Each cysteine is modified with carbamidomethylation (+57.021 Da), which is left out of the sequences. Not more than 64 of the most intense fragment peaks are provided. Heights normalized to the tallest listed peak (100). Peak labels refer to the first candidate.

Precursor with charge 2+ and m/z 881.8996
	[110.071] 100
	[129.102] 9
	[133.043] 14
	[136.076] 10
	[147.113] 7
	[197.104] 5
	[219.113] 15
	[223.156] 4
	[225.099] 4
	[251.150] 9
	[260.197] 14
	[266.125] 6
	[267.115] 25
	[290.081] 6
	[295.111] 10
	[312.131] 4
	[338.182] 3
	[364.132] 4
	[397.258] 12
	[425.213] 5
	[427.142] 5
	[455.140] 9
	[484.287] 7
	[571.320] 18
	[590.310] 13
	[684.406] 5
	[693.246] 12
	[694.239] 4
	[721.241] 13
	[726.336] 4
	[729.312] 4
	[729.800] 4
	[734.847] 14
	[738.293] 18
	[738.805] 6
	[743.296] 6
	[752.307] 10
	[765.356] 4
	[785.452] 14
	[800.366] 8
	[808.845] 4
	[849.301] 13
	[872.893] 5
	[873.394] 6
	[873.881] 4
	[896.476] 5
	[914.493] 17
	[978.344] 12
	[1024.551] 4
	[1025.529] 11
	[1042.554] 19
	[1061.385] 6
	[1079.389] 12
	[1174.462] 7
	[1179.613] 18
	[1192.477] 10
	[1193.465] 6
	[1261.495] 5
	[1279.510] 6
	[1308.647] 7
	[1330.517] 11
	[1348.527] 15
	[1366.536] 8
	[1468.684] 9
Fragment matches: 110.071: imm(H) | 267.115: a(2) | 1042.554: y(9) | 1179.613: y(10) | 571.320: y(5) | 914.493: y(8) | 1348.527: b(11)-H2O | 734.847: y(12) 2+ | 260.197: y(2) | 133.043: imm(C(cam)) | 785.452: y(7) | 849.301: b(6) | 590.310: y(10) 2+ | 721.241: b(5) | 397.258: y(3) | 693.246: a(5) | 978.344: b(7) | 1079.389: b(8) | 1025.529: y(9)-NH3 | 1192.477: b(9) | 295.111: b(2) | 136.076: imm(Y) | 752.307: b(12) 2+ | 129.102: y(1)-H2O | 1468.684: y(12) | 455.140: b(3) | 251.150: internal-HL | 800.366: y(13) 2+ | 1366.536: b(11) | 484.287: y(4) | 147.113: y(1) | 1174.462: b(9)-H2O | 1308.647: y(11) | 1061.385: b(8)-H2O | 266.125: internal-HQ | 290.081: internal-CE | 873.394: p-H2O 2+ 13C | 1279.510: b(10) | 743.296: b(12)-H2O 2+ | 427.142: internal-CEH | 896.476: y(8)-H2O | 197.104: internal-SH-CO | 1261.495: b(10)-H2O | 872.893: p-H2O 2+ | 684.406: y(6) | 425.213: internal-ISSH | 312.131: internal-SSH | 726.336: y(12)-NH3 2+ | 223.156: internal-HL-CO | 808.845: b(13) 2+ | 1024.551: y(9)-H2O | 225.099: internal-SH | 338.182: internal-SHL
Proposed sequence: YMCEHQETISSHLK (0.99)
Elemental formula: C74H115N21O25S2; Calculated monoisotopic mass: 1761.7814 Da; Precursor mass error: +1.8 ppm; Bond coverage: 13 of 13; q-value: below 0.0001; Protein match: Albumin (ALB, P49065); Location: 287-300; Species: Oryctolagus cuniculus; Precursor neutral mass: 1761.785 Da; Residues whose order the peaks leave open: none

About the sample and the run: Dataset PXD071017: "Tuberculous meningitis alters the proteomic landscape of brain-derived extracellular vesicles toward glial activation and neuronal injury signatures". Sample organism: Oryctolagus cuniculus. Sample conditions: material: brain-derived extracellular vesicles. Enzyme used for proteolysis: trypsin. Acquisition was done on Orbitrap Exploris 240.